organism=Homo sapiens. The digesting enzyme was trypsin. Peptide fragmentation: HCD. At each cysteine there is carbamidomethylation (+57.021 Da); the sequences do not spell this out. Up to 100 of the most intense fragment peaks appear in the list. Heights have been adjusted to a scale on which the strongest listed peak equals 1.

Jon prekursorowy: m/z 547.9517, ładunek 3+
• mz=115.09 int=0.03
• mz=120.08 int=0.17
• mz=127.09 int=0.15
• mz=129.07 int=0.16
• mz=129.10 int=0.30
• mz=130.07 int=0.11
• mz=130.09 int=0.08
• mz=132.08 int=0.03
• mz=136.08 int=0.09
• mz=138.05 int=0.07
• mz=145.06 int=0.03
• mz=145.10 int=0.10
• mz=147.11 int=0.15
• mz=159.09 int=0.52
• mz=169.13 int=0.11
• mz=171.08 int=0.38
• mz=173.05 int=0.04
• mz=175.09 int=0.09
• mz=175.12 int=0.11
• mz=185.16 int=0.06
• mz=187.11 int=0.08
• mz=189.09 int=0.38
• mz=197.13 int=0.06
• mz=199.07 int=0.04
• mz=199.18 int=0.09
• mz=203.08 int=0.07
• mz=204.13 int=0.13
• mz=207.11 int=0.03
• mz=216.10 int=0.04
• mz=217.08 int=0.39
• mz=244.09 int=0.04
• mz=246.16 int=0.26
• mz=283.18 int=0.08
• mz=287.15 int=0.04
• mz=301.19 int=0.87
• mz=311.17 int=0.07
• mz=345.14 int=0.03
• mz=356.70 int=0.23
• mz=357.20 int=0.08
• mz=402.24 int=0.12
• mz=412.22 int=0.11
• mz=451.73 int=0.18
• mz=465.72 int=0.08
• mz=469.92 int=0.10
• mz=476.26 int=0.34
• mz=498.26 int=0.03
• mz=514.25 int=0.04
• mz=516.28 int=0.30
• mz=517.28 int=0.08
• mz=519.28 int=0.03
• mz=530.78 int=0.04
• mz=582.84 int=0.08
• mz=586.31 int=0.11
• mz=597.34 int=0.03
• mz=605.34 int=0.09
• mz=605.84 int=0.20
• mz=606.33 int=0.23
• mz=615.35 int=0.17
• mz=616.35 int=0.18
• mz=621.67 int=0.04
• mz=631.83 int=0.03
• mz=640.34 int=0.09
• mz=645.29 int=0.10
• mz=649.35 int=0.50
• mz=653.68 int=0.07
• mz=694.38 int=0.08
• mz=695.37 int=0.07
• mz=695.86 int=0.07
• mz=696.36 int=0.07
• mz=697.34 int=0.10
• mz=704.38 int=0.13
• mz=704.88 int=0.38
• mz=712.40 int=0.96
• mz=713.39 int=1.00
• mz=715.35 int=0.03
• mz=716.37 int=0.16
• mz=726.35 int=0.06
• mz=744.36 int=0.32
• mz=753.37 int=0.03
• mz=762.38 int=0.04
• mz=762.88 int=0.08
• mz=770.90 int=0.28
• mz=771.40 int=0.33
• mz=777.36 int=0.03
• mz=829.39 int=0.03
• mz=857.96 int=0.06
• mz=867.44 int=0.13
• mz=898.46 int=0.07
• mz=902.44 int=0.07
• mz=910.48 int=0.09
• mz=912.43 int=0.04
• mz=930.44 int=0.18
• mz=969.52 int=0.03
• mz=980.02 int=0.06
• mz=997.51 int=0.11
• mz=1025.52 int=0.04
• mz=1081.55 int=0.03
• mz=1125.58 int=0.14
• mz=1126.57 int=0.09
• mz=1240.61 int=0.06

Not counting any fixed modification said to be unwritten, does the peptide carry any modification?
No, there is none to report.

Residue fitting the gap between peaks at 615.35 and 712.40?
Peak-to-peak difference 97.05; matches proline (P), residue mass 97.05.

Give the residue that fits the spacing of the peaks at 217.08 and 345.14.
Between the peaks lies a gap of 128.06, matching glutamine (Q), for which the residue mass is 128.06.

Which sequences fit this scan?
- TDQSGRVWPVNTPGK - near certain

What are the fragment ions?
147.11 = y1, 204.13 = y2, 301.19 = y3, 402.24 = y4, 516.28 = y5, 615.35 = y6, 712.40 = y7, 356.70 = y7++, 605.84 = y11++, 649.35 = y12++, 713.39 = y13++, 770.90 = y14++, 217.08 = b2, 345.14 = b3, 645.29 = b6, 744.36 = b7, 930.44 = b8, 465.72 = b8++, 514.25 = b9++, 1126.57 = b10, 1240.61 = b11, 129.10 = y1-H2O, 130.09 = y1-NH3, 187.11 = y2-NH3, 283.18 = y3-H2O, 498.26 = y5-H2O, 597.34 = y6-H2O, 695.37 = y7-NH3, 704.38 = y13-H2O++, 704.88 = y13-NH3++, 762.38 = y14-NH3++, 199.07 = b2-H2O, 726.35 = b7-H2O, 912.43 = b8-H2O, 189.09 = a2, 716.37 = a7, 145.06 = int. SG, 169.13 = int. PV-CO, 197.13 = int. PV, 216.10 = int. QS, 244.09 = int. DQ, 311.17 = int. PVN, 412.22 = int. PVNT, 159.09 = imm W, 606.33 = y11++ isotope, 771.40 = y14++ isotope

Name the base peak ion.
That peak, m/z 713.39, is y13++: the last 13 residues (QSGRVWPVNTPGK), charge 2+.

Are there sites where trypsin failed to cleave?
1 altogether: after R6.

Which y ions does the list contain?
y1, y2, y3, y4, y5, y6, y7, y11, y12, y13 and y14.

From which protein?
CWF19-like protein 2 (CWF19L2, Q2TBE0), residues 551 to 565.